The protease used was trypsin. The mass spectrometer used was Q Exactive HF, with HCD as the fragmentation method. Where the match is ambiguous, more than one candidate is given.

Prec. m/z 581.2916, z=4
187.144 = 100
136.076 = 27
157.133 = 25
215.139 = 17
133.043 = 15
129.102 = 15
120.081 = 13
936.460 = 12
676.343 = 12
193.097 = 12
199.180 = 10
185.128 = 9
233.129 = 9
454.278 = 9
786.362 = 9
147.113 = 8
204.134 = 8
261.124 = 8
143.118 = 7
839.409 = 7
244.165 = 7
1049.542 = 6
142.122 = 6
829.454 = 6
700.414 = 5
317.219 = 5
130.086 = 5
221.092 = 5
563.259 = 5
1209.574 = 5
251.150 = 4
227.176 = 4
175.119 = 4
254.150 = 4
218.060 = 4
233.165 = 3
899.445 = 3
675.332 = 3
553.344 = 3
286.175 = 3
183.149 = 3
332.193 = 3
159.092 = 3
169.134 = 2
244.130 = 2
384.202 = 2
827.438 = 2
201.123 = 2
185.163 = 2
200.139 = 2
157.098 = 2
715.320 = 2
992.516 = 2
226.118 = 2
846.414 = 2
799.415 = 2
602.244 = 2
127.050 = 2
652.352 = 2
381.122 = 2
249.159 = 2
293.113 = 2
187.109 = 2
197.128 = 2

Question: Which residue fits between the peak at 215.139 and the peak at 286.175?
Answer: Delta = 71.036; match: alanine (A) (residue mass 71.037).

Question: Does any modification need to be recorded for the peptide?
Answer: Yes, the peptide carries carbamidomethylation on C11.

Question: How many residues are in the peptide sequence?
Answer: Residue count: 20.

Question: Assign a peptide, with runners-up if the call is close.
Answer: TIALDKDDQIC[Carbamidomethyl]GYEFVHLGK 99%

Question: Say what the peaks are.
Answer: 120.08 Imm-F, 129.10 y1-18, 130.09 y1-17, 133.04 Imm-C(cam), 136.08 Imm-Y, 147.11 y1, 157.13 int. IA-28, 185.13 int. IA, 187.11 y2-17, 187.14 a2, 193.10 int. GY-28, 197.13 b2-18, 204.13 y2, 215.14 b2, 218.06 int. C[Carbamidomethyl]G, 221.09 int. GY, 244.13 int. DK, 251.15 int. HL, 286.18 b3, 293.11 int. YE, 317.22 y3, 381.12 int. C[Carbamidomethyl]GY, 384.20 int. FVH, 454.28 y4, 553.34 y5, 700.41 y6, 829.45 y7, 992.52 y8, 1049.54 y9, 1209.57 y10

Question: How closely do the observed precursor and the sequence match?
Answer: We calculate m/z 581.2913, so the error is +0.5 ppm.

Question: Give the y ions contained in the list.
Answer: y1, y2, y3, y4, y5, y6, y7, y8, y9 and y10.